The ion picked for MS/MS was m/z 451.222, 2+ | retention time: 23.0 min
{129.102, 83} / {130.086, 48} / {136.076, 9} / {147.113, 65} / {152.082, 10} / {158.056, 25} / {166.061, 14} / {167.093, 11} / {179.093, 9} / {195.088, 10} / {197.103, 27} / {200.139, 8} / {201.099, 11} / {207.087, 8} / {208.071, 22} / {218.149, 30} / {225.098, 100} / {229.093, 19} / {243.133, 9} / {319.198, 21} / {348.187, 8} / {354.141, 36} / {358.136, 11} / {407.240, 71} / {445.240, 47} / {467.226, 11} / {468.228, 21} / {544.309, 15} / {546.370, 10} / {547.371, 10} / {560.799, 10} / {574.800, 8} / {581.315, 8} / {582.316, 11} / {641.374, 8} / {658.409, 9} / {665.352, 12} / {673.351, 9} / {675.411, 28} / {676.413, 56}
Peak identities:
mz,ion
129.102,y1-18
130.086,y1-17
147.113,y1
158.056,b2
201.099,a3
229.093,b3
348.187,y3
358.136,b4
445.240,y4
544.309,y5
673.351,y6
Assignment: [+43.0058]-GGAEVPSNK (medium, 80%)
Measured neutral mass: 900.429 Da

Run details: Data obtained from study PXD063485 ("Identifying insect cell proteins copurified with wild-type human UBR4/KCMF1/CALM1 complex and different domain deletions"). Organism(s): Trichoplusia ni. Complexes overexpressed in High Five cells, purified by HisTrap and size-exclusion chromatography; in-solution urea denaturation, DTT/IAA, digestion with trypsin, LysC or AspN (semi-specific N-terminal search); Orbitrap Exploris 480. Sample details: strain: High Five cells; material: purified recombinant human UBR4/KCMF1/CALM1 complex with copurified insect proteins; extract: HisTrap affinity and size-exclusion purification. Proteins were digested with trypsin. Instrument: Orbitrap Exploris 480; fragmentation: HCD.